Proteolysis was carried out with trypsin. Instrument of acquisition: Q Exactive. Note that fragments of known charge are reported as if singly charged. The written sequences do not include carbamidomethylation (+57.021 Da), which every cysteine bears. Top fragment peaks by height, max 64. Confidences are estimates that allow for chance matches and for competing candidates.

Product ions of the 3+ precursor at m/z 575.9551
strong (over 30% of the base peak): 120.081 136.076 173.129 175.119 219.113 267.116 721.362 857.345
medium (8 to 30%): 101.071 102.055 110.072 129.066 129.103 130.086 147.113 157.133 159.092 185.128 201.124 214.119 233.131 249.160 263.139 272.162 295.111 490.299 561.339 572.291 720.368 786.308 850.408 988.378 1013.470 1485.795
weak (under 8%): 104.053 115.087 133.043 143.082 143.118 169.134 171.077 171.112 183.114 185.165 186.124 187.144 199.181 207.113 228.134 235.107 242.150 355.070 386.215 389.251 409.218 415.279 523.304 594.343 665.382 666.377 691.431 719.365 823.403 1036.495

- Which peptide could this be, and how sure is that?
  SLAAEGIAYECATTIR (99%)

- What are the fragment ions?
  - y1, 175.12
- y3, 389.25
- y4, 490.30
- y5, 561.34
- y6, 721.36
- y7, 850.41
- y8, 1013.47
- b2, 201.12
- b3, 272.16
- y3-H2O^2+, 186.12
- b2-H2O, 183.11
- a2, 173.13
- internal-GIA, 242.15
- imm(E), 102.06
- imm(C(cam)), 133.04
- imm(Y), 136.08

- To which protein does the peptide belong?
  AAA ATPase, putative (Tb11.01.4940, Q382K0), residues 1085 to 1100.

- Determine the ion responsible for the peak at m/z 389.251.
  The peak at m/z 389.251 belongs to y3, i.e. the last 3 residues (TIR), charge 1+.